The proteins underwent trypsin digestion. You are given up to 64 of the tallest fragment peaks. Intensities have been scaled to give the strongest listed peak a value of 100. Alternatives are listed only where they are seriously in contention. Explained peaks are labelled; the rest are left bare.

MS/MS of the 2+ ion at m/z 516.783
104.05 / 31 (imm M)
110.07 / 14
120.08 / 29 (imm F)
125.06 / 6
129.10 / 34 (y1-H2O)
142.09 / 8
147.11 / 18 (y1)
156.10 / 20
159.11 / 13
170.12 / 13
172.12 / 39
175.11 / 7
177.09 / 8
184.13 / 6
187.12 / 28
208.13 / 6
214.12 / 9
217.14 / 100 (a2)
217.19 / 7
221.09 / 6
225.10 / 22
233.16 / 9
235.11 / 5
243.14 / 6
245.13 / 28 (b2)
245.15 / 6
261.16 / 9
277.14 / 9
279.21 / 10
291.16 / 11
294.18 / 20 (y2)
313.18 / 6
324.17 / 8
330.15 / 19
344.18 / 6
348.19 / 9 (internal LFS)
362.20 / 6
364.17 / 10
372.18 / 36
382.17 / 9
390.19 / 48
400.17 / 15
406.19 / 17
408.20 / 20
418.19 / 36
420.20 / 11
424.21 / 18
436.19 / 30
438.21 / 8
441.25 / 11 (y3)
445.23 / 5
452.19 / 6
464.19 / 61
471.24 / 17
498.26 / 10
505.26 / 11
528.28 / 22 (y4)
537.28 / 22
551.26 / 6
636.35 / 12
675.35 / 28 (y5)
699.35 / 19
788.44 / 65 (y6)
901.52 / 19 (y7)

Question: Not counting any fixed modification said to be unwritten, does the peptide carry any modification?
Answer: None to report.

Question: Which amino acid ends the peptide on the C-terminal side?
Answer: The residue is lysine (K).

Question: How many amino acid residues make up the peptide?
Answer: 8 amino acid residues.

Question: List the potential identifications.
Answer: MLLFSFFK
P(correct): 0.99
Other candidates: none close
Likely co-fragmented peptide: SHVNVVVIGHVDSGK/3 at m/z 516.28, with b2 at 225.10, y3 at 291.16, b3 at 324.17, y4 at 406.19, b4 at 438.21, y5 at 505.26, b5 at 537.28, b6 at 636.35, y7 at 699.35